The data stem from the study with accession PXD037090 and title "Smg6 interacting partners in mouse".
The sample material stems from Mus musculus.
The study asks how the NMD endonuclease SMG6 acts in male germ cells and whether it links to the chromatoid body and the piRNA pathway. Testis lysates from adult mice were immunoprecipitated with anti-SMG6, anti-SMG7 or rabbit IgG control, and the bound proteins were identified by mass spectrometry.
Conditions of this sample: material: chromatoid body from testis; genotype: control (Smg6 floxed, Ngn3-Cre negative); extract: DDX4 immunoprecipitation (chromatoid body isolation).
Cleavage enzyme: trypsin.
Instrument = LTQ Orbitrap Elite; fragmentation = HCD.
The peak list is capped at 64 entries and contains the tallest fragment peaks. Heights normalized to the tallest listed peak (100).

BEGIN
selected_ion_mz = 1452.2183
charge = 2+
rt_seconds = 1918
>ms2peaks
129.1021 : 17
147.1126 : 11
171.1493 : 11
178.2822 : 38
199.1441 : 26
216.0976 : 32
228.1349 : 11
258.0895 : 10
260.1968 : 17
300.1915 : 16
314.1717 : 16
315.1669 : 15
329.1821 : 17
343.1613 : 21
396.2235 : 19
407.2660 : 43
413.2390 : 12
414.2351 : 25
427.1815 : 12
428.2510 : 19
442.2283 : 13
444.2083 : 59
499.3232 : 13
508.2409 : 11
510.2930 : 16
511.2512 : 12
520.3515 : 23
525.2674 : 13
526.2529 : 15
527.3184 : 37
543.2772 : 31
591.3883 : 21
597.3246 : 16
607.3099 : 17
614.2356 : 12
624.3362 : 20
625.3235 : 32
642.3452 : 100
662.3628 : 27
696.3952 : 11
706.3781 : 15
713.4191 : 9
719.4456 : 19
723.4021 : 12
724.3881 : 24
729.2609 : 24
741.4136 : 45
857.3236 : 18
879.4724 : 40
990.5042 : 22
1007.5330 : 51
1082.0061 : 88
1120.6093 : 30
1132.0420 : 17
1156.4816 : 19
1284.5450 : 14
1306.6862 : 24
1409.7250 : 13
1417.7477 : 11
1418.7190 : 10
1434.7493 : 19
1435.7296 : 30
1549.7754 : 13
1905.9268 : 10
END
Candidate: VVTNIDVPC[+57.0215]GGNQDQWIQC[+57.0215]GAALFLK (prob. 99%)
Formula: C127H199N35O39S2
Explained intensity: 73%
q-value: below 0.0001
From protein: Cytoplasmic dynein 2 heavy chain 1 (Dync2h1, Q45VK7)
Position in protein: 4279-4304
Measured neutral mass: 2902.422 Da
Residues whose order the peaks leave open: P8-C9, G10-Q13, G20-A21
Fragment assignments: 129.1021 = y1-H2O | 147.1126 = y1 | 171.1493 = a2 | 199.1441 = b2 | 216.0976 = int TN | 228.1349 = int NI | 258.0895 = int PC[+57.0215] | 260.1968 = y2 | 300.1915 = b3 | 315.1669 = int VTN | 329.1821 = int TNI | 343.1613 = int NID | 396.2235 = b4-H2O | 407.2660 = y3 | 414.2351 = b4 | 428.2510 = int VTNI | 442.2283 = int NIDV | 444.2083 = int TNID | 499.3232 = a5 | 510.2930 = b5-NH3 | 520.3515 = y4 | 527.3184 = b5 | 591.3883 = y5 | 614.2356 = int PC[+57.0215]GGNQ | 624.3362 = b6-H2O | 625.3235 = b6-NH3 | 642.3452 = b6 | 713.4191 = a7 | 719.4456 = y7 | 723.4021 = b7-H2O | 724.3881 = b7-NH3 | 741.4136 = b7 | 879.4724 = y8 | 990.5042 = y9-NH3 | 1007.5330 = y9 | 1082.0061 = y19++ | 1120.6093 = y10 | 1306.6862 = y11 | 1434.7493 = y12 | 1549.7754 = y13 | 1905.9268 = y17